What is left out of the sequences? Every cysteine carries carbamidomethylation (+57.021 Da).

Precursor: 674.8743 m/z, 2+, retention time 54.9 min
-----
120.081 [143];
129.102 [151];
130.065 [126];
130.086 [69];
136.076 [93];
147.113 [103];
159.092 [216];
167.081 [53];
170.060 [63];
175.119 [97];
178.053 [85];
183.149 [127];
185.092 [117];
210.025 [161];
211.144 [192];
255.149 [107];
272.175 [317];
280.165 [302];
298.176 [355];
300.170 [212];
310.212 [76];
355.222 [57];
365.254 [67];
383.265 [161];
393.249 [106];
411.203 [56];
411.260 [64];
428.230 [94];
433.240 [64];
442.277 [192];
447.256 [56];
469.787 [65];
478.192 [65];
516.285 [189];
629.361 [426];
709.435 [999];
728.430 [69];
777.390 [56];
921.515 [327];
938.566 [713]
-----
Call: WLQPDPGLPGLR, 0.90
Modified residues: none | Formula: C63H97N17O16 | Mass error: +3.1 ppm | Bond coverage: 5 of 11 | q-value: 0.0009 | Organism: Homo sapiens | Order taken from the database: W1-L2, P4-D5, P6-L8, P9-L11
Assigned peaks:
-----
120.081 [143] (?);
129.102 [151] (?);
130.065 [126] (?);
130.086 [69] (?);
136.076 [93] (?);
147.113 [103] (?);
159.092 [216] (imm(W));
167.081 [53] (?);
170.060 [63] (?);
175.119 [97] (y1);
178.053 [85] (?);
183.149 [127] (?);
185.092 [117] (?);
210.025 [161] (?);
211.144 [192] (?);
255.149 [107] (?);
272.175 [317] (a2);
280.165 [302] (?);
298.176 [355] (?);
300.170 [212] (b2);
310.212 [76] (?);
355.222 [57] (y7++);
365.254 [67] (?);
383.265 [161] (?);
393.249 [106] (?);
411.203 [56] (b3-NH3);
411.260 [64] (?);
428.230 [94] (b3);
433.240 [64] (?);
442.277 [192] (y4);
447.256 [56] (?);
469.787 [65] (?);
478.192 [65] (?);
516.285 [189] (y10-H2O++);
629.361 [426] (?);
709.435 [999] (y7);
728.430 [69] (?);
777.390 [56] (?);
921.515 [327] (y9);
938.566 [713] (?)
-----
Probably mixed in: LPSIPLVPVSAQK (2+, m/z 674.91): 147.11 = y1 | 211.14 = b2 | 298.18 = b3 | 411.26 = b4 | 433.24 = y4 | 629.36 = y6 | 728.43 = y7 | 938.57 = y9

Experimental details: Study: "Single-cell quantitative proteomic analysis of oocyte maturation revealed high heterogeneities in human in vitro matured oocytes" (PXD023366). Taxonomy: Homo sapiens. Conditions of this sample: material: oocyte (single cell); time: germinal vesicle stage; treatment: none (immature). The protease here was trypsin. For these measurements the instrument was Q Exactive HF and fragmentation was done by HCD.